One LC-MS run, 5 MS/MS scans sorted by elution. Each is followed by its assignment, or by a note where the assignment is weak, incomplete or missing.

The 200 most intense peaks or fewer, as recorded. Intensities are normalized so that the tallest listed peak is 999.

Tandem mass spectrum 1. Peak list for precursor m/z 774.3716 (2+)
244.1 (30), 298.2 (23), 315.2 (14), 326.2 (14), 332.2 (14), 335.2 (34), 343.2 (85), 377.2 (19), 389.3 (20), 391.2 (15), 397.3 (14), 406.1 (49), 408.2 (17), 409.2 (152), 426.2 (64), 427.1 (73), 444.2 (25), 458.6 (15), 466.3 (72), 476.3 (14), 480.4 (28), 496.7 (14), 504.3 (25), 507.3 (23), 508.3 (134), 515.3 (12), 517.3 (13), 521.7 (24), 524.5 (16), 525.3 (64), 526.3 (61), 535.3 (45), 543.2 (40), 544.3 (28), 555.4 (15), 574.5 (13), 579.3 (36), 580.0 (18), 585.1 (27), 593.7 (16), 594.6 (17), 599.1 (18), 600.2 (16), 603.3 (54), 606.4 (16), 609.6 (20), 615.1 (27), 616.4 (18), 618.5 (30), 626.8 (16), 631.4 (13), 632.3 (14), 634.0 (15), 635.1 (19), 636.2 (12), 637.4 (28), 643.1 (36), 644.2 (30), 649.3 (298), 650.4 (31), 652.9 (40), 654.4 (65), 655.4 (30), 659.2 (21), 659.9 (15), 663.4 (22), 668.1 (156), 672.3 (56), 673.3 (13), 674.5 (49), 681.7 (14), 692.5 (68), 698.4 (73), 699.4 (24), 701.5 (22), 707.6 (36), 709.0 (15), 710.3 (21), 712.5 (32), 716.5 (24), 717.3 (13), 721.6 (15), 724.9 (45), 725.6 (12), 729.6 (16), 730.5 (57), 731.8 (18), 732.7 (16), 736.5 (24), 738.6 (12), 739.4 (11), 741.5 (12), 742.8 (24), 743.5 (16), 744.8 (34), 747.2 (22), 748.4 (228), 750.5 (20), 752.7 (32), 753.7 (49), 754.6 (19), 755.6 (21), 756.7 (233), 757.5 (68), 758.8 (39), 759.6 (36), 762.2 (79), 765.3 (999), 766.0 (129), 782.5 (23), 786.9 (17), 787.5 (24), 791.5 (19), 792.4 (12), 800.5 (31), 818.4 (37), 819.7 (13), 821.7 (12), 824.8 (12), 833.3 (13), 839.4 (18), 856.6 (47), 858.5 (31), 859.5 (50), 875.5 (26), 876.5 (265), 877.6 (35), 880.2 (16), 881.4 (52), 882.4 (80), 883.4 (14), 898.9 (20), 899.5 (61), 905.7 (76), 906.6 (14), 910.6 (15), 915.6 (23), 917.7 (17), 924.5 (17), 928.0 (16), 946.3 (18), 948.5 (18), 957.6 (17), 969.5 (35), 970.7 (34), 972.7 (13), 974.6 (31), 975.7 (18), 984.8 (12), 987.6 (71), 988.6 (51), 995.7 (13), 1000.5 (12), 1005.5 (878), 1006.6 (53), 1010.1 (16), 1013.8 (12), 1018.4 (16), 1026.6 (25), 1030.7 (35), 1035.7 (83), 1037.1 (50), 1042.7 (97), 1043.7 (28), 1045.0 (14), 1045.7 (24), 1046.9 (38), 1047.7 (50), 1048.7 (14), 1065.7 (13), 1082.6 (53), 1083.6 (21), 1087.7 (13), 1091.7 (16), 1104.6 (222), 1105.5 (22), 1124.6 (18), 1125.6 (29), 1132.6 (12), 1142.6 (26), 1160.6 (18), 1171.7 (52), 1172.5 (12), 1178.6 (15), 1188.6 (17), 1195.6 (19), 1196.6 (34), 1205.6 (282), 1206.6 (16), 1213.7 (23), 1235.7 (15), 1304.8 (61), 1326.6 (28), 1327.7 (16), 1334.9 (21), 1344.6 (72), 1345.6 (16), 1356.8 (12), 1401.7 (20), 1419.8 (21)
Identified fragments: 335.2 [y(2) +MK(cam)], 535.3 [y(4) +EA], 649.3 [y(5) +N], 748.4 [y(6) +V], 876.5 [y(7) +Q], 1005.5 [y(8) +E], 1104.6 [y(9) +V], 1205.6 [y(10) +T], 1304.8 [y(11) +V], 1419.8 [y(12) +D], 244.1 [b(2) +QD], 343.2 [b(3) +V], 444.2 [b(4) +T], 672.3 [b(6) +VE], 800.5 [b(7) +Q], 899.5 [b(8) +V], 1142.6 [b(10) +NE], 1213.7 [b(11) +A], 1344.6 [b(12) +M], 858.5 [y(7)-H2O], 1401.7 [y(12)-H2O], 426.2 [b(4)-H2O], 427.1 [b(4)-NH3], 525.3 [b(5)-H2O], 654.4 [b(6)-H2O], 782.5 [b(7)-H2O], 881.4 [b(8)-H2O], 882.4 [b(8)-NH3], 1125.6 [b(10)-NH3], 1196.6 [b(11)-NH3], 1326.6 [b(12)-H2O], 765.3 [precursor-H2O++], 650.4 [y(5) iso1], 673.3 [b(6) iso1], 877.6 [y(7) iso1], 883.4 [b(8)-NH3 iso1], 1006.6 [y(8) iso1], 1105.5 [y(9) iso1], 1206.6 [y(10) iso1], 1327.7 [b(12)-H2O iso1], 1345.6 [b(12) iso1]
Assignment: QDVTVEQVNEAMK(cam)
Assignment confidence: 0.45
Competing matches: QDVTVEQVNEAM(cam)K, 0.30; something unlisted, 0.25
Positional isomers that this scan does not fully resolve.
Precursor neutral mass: 1546.729 Da

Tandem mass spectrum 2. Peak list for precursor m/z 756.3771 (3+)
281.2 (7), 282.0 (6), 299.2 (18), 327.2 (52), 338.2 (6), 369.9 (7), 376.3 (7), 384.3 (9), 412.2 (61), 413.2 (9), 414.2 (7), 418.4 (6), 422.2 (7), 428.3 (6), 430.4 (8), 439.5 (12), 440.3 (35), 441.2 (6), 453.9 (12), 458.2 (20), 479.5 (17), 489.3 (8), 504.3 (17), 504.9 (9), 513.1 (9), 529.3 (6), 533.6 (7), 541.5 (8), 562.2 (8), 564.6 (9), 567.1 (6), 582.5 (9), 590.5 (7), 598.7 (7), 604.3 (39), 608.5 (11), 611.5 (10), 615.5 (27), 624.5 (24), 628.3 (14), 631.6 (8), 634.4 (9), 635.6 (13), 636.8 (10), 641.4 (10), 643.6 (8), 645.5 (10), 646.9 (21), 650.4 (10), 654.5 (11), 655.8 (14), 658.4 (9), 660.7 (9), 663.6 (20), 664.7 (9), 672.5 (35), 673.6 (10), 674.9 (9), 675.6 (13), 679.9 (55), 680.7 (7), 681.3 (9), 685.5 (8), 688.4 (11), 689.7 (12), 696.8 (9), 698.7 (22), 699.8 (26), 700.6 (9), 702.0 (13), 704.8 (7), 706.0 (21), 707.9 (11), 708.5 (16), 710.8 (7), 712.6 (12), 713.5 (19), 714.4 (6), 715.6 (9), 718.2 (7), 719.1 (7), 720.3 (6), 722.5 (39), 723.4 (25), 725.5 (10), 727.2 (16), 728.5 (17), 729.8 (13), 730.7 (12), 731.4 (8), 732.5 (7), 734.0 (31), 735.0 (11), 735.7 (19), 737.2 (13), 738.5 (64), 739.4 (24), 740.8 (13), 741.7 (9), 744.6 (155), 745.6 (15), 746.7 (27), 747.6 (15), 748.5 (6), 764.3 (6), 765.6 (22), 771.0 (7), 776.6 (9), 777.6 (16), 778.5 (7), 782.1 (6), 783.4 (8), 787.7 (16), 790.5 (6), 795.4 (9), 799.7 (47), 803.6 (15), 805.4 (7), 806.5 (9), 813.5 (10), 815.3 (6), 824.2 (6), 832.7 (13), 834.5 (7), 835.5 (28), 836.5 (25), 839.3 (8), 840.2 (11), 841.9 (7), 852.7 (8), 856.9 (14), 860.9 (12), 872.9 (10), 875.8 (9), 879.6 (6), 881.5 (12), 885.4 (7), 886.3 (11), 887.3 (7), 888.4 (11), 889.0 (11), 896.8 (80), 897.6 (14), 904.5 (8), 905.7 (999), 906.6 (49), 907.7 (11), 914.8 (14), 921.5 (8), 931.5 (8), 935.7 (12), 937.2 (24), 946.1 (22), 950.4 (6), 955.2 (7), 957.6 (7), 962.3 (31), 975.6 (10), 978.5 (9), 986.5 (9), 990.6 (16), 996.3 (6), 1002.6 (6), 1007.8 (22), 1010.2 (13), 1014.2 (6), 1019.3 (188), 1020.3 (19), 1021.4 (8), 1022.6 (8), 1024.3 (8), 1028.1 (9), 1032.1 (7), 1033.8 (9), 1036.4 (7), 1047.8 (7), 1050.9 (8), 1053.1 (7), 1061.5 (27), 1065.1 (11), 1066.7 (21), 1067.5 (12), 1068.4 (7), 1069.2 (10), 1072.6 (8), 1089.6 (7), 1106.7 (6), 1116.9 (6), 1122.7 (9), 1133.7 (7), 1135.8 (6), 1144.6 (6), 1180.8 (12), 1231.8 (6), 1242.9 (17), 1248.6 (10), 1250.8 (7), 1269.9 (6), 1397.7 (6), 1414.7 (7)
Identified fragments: 722.5 [y(5)], 835.5 [y(6) +I], 699.8 [y(11)++], 799.7 [y(13)++ +AE], 905.7 [y(15)++ +PD], 604.3 [y(15)+++], 962.3 [y(16)++ +L], 1019.3 [y(18)++ +GG], 679.9 [y(18)+++], 458.2 [b(5)], 896.8 [y(15)-H2O++], 327.2 [b(4)-H2O], 440.3 [b(5)-H2O], 672.5 [b(13)-H2O++], 441.2 [b(5)-H2O iso1]
Assignment: ETGGLPDAEKFDTAINEFK(cam)K
Assignment confidence: 0.55
Competing matches: ETGGLPDAEKFDTAINE(cam)FKK, 0.10; something unlisted, 0.35
Positional isomers that this scan does not fully resolve.
Precursor neutral mass: 2266.109 Da

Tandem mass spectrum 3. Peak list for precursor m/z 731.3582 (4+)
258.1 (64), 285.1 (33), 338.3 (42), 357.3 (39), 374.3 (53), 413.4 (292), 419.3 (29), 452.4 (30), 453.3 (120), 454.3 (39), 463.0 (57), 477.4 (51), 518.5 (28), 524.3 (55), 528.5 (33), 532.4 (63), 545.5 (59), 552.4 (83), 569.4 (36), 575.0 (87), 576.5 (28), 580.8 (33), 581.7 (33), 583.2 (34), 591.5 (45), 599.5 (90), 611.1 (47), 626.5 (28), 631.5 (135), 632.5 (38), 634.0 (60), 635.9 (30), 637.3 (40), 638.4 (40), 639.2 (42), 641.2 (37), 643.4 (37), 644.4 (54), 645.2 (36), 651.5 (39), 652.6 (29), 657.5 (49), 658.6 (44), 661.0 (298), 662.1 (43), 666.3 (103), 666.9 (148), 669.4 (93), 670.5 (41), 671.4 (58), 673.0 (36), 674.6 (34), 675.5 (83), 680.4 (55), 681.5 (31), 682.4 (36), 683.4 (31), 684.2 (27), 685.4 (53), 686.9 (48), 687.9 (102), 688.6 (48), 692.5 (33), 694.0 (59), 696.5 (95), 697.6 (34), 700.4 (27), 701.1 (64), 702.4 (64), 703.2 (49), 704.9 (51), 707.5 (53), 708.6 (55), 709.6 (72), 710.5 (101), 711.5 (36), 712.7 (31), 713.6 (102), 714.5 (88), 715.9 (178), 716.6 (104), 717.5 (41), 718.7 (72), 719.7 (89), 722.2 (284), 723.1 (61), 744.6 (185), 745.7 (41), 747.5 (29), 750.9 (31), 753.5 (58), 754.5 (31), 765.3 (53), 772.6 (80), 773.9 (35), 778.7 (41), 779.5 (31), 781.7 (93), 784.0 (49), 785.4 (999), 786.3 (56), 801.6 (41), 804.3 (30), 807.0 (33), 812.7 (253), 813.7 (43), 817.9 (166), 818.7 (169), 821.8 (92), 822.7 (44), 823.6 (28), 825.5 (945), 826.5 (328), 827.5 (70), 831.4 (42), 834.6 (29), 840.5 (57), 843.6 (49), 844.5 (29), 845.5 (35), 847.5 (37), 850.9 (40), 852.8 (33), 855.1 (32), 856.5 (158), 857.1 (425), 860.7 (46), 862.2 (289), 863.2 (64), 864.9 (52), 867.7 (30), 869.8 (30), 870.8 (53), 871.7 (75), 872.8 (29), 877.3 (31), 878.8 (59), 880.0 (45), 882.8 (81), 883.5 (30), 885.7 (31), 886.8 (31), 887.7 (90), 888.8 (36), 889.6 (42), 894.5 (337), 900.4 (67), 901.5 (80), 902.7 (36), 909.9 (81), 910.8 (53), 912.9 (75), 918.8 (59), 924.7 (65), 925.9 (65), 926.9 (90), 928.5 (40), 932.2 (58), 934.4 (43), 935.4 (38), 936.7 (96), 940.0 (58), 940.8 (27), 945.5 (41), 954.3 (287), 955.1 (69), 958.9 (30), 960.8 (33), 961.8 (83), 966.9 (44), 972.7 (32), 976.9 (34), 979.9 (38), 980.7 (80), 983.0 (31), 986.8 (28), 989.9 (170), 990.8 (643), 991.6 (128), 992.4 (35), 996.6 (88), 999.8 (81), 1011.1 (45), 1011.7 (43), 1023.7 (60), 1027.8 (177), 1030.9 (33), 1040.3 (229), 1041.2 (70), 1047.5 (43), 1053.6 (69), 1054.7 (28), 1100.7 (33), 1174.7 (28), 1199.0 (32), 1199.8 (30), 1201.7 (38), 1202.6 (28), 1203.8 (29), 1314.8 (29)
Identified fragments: 413.4 [y(3) +THR], 599.5 [y(5) +AD], 825.5 [y(7) +PE], 1053.6 [y(9) +EV], 669.4 [y(12)++ +GVQ], 887.7 [y(16)++], 785.4 [y(21)+++], 894.5 [y(24)+++ +IDV], 453.3 [b(4)-H2O], 552.4 [b(5)-H2O], 826.5 [y(7) iso1], 1054.7 [y(9) iso1]
Assignment: Q(deam)LIDVYEETGHSVIGVQEVPEADTHR
Assignment confidence: 0.80
Competing matches: QLIDVYEETGHSVIGVQEVPEADTHR via the M+1 peak, 0.05; something unlisted, 0.15
The extra dalton could be deamidation or an isotope peak.
Taxon: Staphylococcus aureus; Precursor neutral mass: 2921.404 Da

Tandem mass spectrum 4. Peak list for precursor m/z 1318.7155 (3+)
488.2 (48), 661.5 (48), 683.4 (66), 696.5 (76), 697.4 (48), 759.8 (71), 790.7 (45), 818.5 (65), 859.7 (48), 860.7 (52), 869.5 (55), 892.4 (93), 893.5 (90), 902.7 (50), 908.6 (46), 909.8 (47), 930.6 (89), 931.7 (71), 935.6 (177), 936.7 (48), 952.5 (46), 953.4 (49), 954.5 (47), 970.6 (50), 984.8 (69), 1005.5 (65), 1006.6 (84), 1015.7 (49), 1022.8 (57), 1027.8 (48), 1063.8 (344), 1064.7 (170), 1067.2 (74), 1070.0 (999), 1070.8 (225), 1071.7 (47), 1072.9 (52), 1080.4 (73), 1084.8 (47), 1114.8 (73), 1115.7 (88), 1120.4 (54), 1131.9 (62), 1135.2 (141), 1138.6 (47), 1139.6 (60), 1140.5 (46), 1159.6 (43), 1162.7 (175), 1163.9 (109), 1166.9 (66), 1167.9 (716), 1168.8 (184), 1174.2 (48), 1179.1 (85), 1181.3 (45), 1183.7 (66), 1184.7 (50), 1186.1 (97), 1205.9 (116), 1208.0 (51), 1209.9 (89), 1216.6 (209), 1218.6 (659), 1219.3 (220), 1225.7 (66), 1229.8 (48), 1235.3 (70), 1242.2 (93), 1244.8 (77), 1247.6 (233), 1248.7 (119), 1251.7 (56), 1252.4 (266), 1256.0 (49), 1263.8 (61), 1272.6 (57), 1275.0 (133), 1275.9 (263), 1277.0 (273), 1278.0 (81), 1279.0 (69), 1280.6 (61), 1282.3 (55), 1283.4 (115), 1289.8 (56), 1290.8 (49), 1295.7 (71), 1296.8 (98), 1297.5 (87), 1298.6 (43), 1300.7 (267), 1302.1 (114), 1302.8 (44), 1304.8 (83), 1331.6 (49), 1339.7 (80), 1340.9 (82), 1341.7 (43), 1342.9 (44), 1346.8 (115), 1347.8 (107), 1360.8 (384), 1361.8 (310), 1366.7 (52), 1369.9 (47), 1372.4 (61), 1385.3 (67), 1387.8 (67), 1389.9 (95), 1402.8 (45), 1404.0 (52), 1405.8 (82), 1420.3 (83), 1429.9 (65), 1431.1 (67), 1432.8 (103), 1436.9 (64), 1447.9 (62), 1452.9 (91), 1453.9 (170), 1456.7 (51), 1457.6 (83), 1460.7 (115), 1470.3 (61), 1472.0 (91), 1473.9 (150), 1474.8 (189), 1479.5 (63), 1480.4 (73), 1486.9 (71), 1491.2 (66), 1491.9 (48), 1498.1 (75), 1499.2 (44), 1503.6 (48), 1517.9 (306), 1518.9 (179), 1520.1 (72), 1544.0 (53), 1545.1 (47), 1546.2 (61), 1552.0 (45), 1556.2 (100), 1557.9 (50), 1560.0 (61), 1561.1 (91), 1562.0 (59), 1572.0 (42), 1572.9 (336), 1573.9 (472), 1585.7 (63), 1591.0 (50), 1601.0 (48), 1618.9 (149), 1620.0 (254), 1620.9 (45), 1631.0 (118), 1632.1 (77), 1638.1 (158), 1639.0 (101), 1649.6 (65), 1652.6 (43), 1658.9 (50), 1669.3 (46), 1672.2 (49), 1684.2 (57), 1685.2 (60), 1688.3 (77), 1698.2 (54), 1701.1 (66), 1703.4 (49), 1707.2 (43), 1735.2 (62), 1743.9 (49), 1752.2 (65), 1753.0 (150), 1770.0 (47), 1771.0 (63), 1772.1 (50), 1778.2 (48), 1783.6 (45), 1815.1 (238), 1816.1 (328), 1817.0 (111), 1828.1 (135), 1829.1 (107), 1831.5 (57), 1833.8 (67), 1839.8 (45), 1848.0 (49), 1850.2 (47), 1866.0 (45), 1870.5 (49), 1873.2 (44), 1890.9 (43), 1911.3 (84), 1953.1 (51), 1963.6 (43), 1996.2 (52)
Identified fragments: 902.7 [y(8)], 1015.7 [y(9) +L], 1114.8 [y(10) +V], 1346.8 [y(12) +TM], 1561.1 [y(14) +TI], 1771.0 [y(16) +PL], 1828.1 [y(17) +G], 1070.0 [y(21)++], 1167.9 [y(23)++ +PV], 1218.6 [y(24)++ +T], 1275.0 [y(25)++ +I], 1135.2 [y(34)+++], 1517.9 [b(15)], 1618.9 [b(16) +T], 1815.1 [b(18) +PV], 1247.6 [b(26)++], 1753.0 [y(16)-H2O], 1573.9 [b(32)-H2O++], 1631.0 [b(33)-H2O++], 935.6 [a(9)], 1347.8 [y(12) iso1], 1518.9 [b(15) iso1], 1562.0 [y(14) iso1], 1772.1 [y(16) iso1], 1816.1 [b(18) iso1], 1829.1 [y(17) iso1]
Assignment: GDVDYDAVKEIAGAITPVPGGVGPLTITMVLNNTLLAEK via the M+2 peak
Assignment confidence: 0.25
Competing matches: GDVDYDAVKEIAGAITPVPGGVGPLTITMVLN(deam)NTLLAEK via the M+1 peak, 0.15; GDVDYDAVKEIAGAITPVPGGVGPLTITMVLNN(deam)TLLAEK via the M+1 peak, 0.10; something unlisted, 0.50
The extra dalton could be deamidation or an isotope peak.
Precursor neutral mass: 3953.125 Da (M+2 peak)

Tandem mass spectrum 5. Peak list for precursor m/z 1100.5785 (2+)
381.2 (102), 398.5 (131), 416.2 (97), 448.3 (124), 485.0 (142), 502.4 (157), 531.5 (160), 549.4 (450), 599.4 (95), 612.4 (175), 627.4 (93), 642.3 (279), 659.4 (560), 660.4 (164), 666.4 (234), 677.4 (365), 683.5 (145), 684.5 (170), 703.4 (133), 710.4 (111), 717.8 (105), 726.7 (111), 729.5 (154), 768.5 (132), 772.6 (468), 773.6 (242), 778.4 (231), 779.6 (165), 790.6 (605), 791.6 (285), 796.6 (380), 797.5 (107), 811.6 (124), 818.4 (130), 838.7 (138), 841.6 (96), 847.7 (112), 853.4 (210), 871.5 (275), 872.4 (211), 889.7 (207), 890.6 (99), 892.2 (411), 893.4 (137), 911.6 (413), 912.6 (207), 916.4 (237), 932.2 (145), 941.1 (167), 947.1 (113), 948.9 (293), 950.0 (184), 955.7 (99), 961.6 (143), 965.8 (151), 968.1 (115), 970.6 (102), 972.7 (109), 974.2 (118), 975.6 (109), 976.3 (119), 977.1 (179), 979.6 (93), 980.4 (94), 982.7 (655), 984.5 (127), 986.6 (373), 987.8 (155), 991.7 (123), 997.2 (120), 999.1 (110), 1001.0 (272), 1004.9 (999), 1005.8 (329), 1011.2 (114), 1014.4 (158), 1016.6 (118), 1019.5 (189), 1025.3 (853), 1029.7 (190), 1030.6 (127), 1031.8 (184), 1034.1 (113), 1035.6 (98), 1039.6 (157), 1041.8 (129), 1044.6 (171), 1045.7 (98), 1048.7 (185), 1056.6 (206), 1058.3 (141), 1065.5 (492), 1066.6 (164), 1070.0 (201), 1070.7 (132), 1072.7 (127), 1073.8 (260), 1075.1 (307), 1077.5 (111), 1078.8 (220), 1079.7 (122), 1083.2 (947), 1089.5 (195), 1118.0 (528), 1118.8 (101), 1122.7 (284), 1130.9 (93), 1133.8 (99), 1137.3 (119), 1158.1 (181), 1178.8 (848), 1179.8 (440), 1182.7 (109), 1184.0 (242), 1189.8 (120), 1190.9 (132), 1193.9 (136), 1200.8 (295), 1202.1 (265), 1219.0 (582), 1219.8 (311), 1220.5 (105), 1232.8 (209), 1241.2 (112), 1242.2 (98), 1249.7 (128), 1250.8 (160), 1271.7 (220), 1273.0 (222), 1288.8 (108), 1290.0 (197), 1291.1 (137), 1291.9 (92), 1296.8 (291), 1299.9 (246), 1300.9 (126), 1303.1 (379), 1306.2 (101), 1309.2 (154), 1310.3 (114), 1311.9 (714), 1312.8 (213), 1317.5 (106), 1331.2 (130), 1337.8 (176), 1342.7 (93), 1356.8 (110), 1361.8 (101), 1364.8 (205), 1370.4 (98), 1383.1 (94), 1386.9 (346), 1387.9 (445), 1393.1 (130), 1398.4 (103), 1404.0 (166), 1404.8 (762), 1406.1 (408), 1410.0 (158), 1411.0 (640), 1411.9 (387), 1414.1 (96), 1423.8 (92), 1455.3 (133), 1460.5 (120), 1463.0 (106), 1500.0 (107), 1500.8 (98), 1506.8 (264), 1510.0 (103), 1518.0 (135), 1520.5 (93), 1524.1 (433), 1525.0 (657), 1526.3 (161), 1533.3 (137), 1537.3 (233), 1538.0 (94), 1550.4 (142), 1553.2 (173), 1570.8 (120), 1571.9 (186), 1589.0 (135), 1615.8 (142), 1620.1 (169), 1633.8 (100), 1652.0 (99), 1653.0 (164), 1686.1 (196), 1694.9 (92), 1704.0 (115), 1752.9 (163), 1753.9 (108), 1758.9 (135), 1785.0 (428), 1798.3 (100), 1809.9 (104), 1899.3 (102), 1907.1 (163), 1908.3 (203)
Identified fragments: 448.3 [y(4)], 549.4 [y(5) +T], 677.4 [y(6) +Q], 790.6 [y(7) +L], 889.7 [y(8) +V], 1004.9 [y(9) +D], 1404.8 [y(13)], 1518.0 [y(14) +L], 1589.0 [y(15) +A], 1704.0 [y(16) +D], 612.4 [b(5)], 683.5 [b(6) +A], 796.6 [b(7) +L], 911.6 [b(8) +D], 982.7 [b(9) +A], 1311.9 [b(12) +TLD], 1411.0 [b(13) +V], 1524.1 [b(14) +L], 1652.0 [b(15) +Q], 1200.8 [y(11)-H2O], 1500.0 [y(14)-H2O], 1571.9 [y(15)-NH3], 666.4 [b(6)-NH3], 1178.8 [b(11)-H2O], 791.6 [y(7) iso1], 797.5 [b(7) iso1], 890.6 [y(8) iso1], 912.6 [b(8) iso1], 1005.8 [y(9) iso1], 1179.8 [b(11)-H2O iso1], 1312.8 [b(12) iso1], 1411.9 [b(13) iso1]
Assignment: (cam)-NLIVDALDATLDVLQTGDTR
Assignment confidence: 0.55
Competing matches: NLIVD(cam)ALDATLDVLQTGDTR, 0.10; something unlisted, 0.35
Positional isomers that this scan does not fully resolve.
Precursor neutral mass: 2199.142 Da

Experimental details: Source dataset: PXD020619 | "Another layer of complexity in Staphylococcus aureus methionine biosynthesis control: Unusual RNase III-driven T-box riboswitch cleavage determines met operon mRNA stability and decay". Taxonomy: Staphylococcus aureus subsp. aureus str. Newman. Conditions of this sample: strain: Newman; material: cells; medium: chemically defined medium without methionine; treatment: methionine addition after methionine deprivation; dose: 10 mM methionine; time: 240 min after methionine addition; method: Orbitrap Elite, label-free. Proteolysis was carried out with trypsin. The peptide ions were fragmented by CID. Fragment masses are of low resolution, good to about 0.5 m/z.